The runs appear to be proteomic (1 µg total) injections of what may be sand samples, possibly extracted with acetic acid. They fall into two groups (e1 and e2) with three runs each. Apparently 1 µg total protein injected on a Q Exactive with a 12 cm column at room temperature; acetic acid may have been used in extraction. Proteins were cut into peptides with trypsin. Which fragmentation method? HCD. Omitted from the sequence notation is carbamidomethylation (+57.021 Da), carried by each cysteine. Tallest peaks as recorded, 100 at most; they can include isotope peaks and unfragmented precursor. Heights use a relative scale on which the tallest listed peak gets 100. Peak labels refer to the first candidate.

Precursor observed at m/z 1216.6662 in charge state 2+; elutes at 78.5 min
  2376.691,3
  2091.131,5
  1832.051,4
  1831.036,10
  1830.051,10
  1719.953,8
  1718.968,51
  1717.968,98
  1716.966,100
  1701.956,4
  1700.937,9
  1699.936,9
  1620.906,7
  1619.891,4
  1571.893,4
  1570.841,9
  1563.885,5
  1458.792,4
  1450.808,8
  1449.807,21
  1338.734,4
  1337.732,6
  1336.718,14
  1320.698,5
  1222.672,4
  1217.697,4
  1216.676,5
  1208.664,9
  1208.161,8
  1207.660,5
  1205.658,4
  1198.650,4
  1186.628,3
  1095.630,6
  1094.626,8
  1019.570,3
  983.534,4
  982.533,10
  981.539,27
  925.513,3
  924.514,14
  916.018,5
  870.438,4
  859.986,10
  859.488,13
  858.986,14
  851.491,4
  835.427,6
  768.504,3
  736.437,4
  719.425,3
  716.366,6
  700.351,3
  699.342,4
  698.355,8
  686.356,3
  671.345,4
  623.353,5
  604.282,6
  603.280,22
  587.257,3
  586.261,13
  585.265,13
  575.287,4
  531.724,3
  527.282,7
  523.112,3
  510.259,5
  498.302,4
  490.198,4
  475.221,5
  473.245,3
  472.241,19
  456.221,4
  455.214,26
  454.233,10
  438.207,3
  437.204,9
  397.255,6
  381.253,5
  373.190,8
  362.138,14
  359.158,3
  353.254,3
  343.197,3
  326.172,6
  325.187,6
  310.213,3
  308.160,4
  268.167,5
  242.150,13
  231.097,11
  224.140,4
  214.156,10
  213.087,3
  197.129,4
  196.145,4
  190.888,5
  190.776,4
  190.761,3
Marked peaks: 397.255 [y3] | 498.302 [y4] | 924.514 [y8] | 981.539 [y9] | 1094.626 [y10] | 1222.672 [y11] | 1336.718 [y12] | 1449.807 [y13] | 1716.966 [y16] | 858.986 [y16^2+] | 1830.051 [y17] | 242.150 [b2] | 343.197 [b3] | 472.241 [b4] | 603.280 [b5] | 716.366 [b6] | 870.438 [b8] | 1205.658 [y11-17] | 1699.936 [y16-17] | 224.140 [b2-18] | 325.187 [b3-18] | 326.172 [b3-17] | 454.233 [b4-18] | 455.214 [b4-17] | 585.265 [b5-18] | 698.355 [b6-18] | 699.342 [b6-17] | 1320.698 [b12-18] | 214.156 [a2] | 575.287 [a5] | 1207.660 [prec-18^2+] | 1208.161 [prec-17^2+] | 213.087 [int(TE-18)] | 231.097 [int(TE)] | 268.167 [int(LPG)] | 362.138 [int(TEM)] | 381.253 [int(LPGI)] | 475.221 [int(ITEM)] | 623.353 [int(PGILNQ)] | 456.221 [b4-17 isotope] | 473.245 [b4 isotope] | 604.282 [b5 isotope] | 700.351 [b6-17 isotope] | 859.488 [y16^2+ isotope] | 859.986 [y16^2+ 2nd isotope] | 925.513 [y8 isotope] | 1095.630 [y10 isotope] | 1208.664 [prec-17^2+ isotope] | 1337.732 [y12 isotope] | 1338.734 [y12 2nd isotope] | 1450.808 [y13 isotope] | 1700.937 [y16-17 isotope] | 1717.968 [y16 isotope] | 1718.968 [y16 2nd isotope]
Top candidate: QITEMLPGILNQLGPESLTHLK [secure]
Modifications: none; Cleavages seen: 14 of 21; Measured neutral mass: 2431.318 Da; Stretches of unproven order: Q1-I2, P7-G8, P15-L18, H20-K22